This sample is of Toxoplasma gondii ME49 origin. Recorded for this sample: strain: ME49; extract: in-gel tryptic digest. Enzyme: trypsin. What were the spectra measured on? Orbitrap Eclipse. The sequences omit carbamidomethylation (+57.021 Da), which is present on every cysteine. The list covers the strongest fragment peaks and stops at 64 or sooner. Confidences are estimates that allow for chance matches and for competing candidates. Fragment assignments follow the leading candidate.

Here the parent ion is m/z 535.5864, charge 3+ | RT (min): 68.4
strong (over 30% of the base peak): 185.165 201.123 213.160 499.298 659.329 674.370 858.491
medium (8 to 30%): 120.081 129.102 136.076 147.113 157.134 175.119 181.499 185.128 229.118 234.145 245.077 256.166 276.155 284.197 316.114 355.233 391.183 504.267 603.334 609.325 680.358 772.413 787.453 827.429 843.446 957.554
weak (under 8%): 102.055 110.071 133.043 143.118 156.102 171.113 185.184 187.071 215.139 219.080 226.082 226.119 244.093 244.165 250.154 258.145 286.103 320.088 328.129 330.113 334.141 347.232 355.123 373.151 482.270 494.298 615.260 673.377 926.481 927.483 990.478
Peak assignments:
175.119 y1 +R
499.298 y4 +PQV
250.154 y4²⁺
659.329 y5 +C
772.413 y6 +I
843.446 y7 +A
990.478 y8 +M(+15.99)
229.118 b2 +DI
615.260 b6
482.270 y4-NH3
926.481 y8-CH4SO
201.123 a2
316.114 internal ADE
102.055 Imm-E
133.043 Imm-C(cam)
Rank 1: DIADEAM(+15.99)AICPQVR
Assignment confidence: firm
Also possible: nothing close
Modified residues: oxidation on M7; Elemental formula: C65H109N19O24S2; Theoretical neutral mass: 1603.7334 Da; Mass error: +2.5 ppm; Explained intensity: 33%; Bond coverage: 7 of 13; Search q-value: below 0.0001; Protein's organism: Toxoplasma gondii; Stretches of unproven order: D1-I2, A3-A6, P11-V13